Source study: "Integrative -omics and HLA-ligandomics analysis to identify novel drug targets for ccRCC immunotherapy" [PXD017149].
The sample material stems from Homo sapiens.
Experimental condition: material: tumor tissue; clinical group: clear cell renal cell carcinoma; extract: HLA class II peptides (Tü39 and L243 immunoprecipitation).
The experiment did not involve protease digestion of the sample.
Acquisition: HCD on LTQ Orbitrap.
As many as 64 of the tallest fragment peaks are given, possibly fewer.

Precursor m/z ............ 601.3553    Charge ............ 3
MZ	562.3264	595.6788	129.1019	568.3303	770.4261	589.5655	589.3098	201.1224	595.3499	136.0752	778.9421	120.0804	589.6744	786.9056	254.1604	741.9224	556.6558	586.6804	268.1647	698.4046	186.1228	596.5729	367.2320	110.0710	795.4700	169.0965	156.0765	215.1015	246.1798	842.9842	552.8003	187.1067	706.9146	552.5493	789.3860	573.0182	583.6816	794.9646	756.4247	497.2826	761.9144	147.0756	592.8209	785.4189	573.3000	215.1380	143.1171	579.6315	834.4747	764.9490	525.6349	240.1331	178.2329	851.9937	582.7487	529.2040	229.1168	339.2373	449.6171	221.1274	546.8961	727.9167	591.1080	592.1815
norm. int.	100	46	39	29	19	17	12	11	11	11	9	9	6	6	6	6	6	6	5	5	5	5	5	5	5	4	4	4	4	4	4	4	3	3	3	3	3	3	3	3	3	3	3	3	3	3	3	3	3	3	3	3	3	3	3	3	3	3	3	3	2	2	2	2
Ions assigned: 120.0804 = imm. F, 187.1067 = y4-NH3^2+, 246.1798 = y2, 595.3499 = p-H2O^3+, 595.6788 = p-NH3^3+, 698.4046 = b13-NH3^2+, 706.9146 = b13^2+, 741.9224 = b14-NH3^2+, 770.4261 = b15-NH3^2+, 778.9421 = b15^2+, 794.9646 = y15^2+, 795.4700 = y15^2+ iso1, 834.4747 = b16-NH3^2+, 842.9842 = b16^2+
Possible sequences: {"GRIGRLVTRAAFNSGKV": "90%"}
Molecular formula: C78H136N28O21 | Matched intensity: 26% | Bonds covered: 4 of 16 | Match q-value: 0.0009 | Species: Homo sapiens